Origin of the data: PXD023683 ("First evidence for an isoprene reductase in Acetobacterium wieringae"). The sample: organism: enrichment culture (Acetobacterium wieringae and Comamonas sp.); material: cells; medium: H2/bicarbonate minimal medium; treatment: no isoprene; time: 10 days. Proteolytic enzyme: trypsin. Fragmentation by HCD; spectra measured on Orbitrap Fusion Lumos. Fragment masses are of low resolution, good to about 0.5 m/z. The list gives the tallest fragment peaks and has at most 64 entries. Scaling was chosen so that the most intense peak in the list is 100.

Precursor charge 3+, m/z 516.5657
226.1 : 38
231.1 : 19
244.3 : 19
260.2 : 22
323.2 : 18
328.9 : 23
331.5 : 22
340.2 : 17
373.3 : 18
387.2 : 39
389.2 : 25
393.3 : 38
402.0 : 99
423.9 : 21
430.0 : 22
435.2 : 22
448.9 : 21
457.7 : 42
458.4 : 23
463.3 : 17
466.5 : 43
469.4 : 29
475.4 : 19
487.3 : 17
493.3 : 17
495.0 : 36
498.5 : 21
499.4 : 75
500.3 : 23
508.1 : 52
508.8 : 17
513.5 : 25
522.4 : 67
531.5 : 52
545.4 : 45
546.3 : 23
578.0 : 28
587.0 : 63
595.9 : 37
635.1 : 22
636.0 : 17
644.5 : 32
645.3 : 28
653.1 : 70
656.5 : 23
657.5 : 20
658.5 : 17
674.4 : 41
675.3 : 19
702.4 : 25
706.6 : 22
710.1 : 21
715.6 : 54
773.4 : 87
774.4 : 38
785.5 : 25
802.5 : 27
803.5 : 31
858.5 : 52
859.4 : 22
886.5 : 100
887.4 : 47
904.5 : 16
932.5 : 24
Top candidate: ENNEEEEEGVNKK (0.99)
PTMs: none; Formula: C61H98N18O29; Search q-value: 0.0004; Order not shown by the fragments: G9-V10, N11-K13
Annotation:
226.1 : 38 (?)
231.1 : 19 (?)
244.3 : 19 (b2 or b4(2+))
260.2 : 22 (?)
323.2 : 18 (?)
328.9 : 23 (?)
331.5 : 22 (?)
340.2 : 17 (b3-18)
373.3 : 18 (b6(2+))
387.2 : 39 (?)
389.2 : 25 (y3)
393.3 : 38 (?)
402.0 : 99 (?)
423.9 : 21 (?)
430.0 : 22 (?)
435.2 : 22 (?)
448.9 : 21 (?)
457.7 : 42 (?)
458.4 : 23 (?)
463.3 : 17 (?)
466.5 : 43 (?)
469.4 : 29 (?)
475.4 : 19 (?)
487.3 : 17 (b4)
493.3 : 17 (?)
495.0 : 36 (?)
498.5 : 21 (?)
499.4 : 75 (?)
500.3 : 23 (?)
508.1 : 52 (?)
508.8 : 17 (?)
513.5 : 25 (?)
522.4 : 67 (?)
531.5 : 52 (y9(2+))
545.4 : 45 (y5)
546.3 : 23 (?)
578.0 : 28 (?)
587.0 : 63 (?)
595.9 : 37 (y10(2+))
635.1 : 22 (?)
636.0 : 17 (?)
644.5 : 32 (?)
645.3 : 28 (?)
653.1 : 70 (y11(2+))
656.5 : 23 (?)
657.5 : 20 (?)
658.5 : 17 (?)
674.4 : 41 (y6)
675.3 : 19 (y6 M+1)
702.4 : 25 (?)
706.6 : 22 (?)
710.1 : 21 (y12(2+))
715.6 : 54 (?)
773.4 : 87 (?)
774.4 : 38 (?)
785.5 : 25 (?)
802.5 : 27 (?)
803.5 : 31 (y7)
858.5 : 52 (?)
859.4 : 22 (?)
886.5 : 100 (?)
887.4 : 47 (?)
904.5 : 16 (?)
932.5 : 24 (y8)